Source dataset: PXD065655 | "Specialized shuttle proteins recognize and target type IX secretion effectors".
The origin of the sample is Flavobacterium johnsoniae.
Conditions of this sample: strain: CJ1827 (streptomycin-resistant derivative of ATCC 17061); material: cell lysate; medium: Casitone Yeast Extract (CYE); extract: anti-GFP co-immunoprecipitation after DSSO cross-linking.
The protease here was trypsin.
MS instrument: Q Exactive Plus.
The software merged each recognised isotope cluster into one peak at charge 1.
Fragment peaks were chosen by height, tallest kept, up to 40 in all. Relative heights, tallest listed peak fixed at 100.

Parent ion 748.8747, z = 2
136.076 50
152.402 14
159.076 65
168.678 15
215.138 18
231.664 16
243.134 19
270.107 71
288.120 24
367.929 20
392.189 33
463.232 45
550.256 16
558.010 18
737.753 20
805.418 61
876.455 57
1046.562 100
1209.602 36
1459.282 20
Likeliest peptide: TGEVSFEQM(ox)LLAR
Conf.: 0.90
Modifications: oxidation on M9 | Molecular formula: C64H105N17O22S | Calculated mass: 1495.7341 Da | Precursor mass error: +0.5 ppm | Share of listed intensity explained: 44% | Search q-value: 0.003 | Species: Flavobacterium johnsoniae | Residues whose order the peaks leave open: T1-G2, V4-F6, E7-R13
Ion assignments: 876.46 y7, 159.08 b2, 288.12 b3, 1046.56 y9-CH4SO, 270.11 b3-H2O